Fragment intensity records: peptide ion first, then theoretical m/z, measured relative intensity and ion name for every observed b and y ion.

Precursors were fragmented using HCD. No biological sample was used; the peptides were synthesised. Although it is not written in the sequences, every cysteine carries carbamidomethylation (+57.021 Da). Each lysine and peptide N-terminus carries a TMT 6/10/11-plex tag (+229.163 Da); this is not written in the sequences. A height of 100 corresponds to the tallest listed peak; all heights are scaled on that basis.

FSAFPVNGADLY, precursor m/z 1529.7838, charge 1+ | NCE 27
377.239 9 b1
464.271 8 b2
535.308 28 b3
652.294 2 y6
682.376 100 b4
779.429 5 b5
848.415 32 y8
878.497 30 b6
992.540 19 b7
995.483 9 y9
1049.562 9 b8
1120.599 12 b9
1235.626 29 b10
1348.710 13 b11

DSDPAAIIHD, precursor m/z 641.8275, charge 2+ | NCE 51
271.104 17 y2
345.197 12 b1
432.229 9 b2
547.256 100 b3
644.309 13 b4
715.346 32 b5
786.383 11 b6

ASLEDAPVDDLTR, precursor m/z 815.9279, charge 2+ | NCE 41
175.119 58 y1
276.167 11 y2
301.207 34 b1
388.239 39 b2
389.251 77 y3
501.323 18 b3
504.278 64 y4
619.305 6 y5
630.366 19 b4
718.373 2 y6
745.393 100 b5
815.426 17 y7
816.430 51 b6
886.463 63 y8
913.483 4 b7
1001.490 7 y9
1012.551 2 b8
1127.578 3 b9
1130.532 3 y10
1242.605 6 b10
1243.616 4 y11
1330.649 4 y12